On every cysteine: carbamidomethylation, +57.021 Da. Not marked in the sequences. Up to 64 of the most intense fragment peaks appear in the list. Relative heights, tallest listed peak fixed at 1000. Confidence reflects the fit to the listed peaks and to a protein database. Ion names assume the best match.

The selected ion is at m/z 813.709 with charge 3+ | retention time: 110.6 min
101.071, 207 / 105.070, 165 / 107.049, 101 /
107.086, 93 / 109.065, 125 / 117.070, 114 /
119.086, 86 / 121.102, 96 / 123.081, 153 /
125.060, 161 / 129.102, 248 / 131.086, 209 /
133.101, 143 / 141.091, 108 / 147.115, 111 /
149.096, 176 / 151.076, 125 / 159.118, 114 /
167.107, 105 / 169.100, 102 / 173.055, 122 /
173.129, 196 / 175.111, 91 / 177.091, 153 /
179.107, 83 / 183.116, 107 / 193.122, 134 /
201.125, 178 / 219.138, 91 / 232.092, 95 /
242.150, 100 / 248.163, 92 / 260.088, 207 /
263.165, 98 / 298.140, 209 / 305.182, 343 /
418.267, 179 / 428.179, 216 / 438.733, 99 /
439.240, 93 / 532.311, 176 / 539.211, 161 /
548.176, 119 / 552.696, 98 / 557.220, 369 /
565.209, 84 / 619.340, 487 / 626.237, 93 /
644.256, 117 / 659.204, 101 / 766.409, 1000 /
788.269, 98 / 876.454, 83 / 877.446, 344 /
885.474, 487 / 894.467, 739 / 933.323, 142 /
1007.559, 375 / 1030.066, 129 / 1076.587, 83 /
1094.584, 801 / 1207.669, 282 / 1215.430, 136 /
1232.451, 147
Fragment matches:
mz,ion
147.12,y1
248.16,y2
305.18,y3
418.27,y4
532.31,y5
619.34,y6
766.41,y7
894.47,y8
1007.56,y9
1094.58,y10
1207.67,y11
173.06,b2
260.09,b3
428.18,b5
557.22,b6
644.26,b7
933.32,b9
1232.45,b12
129.10,y1-18
201.13,y4-17^2
876.45,y8-18
877.45,y8-17
438.73,y8-18^2
1076.59,y10-18
539.21,b6-18
626.24,b7-18
1215.43,b12-17
232.09,a3
242.15,internal QL
298.14,internal PAE
101.07,immonium Q
Best hit: N(+0.98)GSPAESCENGQLSLQFSNLGTK (prob. 0.98)
Modifications: deamidation on N1
Molecular formula: C100H159N29O40S
Explained intensity: 65%
Cleavages seen: 17 of 22
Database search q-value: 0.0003
Protein match: Large ribosomal subunit protein mL57 (MRPL15, P36523)
Observed mass: 2438.105 Da

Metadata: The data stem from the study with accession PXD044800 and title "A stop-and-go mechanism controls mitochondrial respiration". The analysed material came from Saccharomyces cerevisiae. Cleaved with trypsin. These spectra were measured on Orbitrap Exploris 480.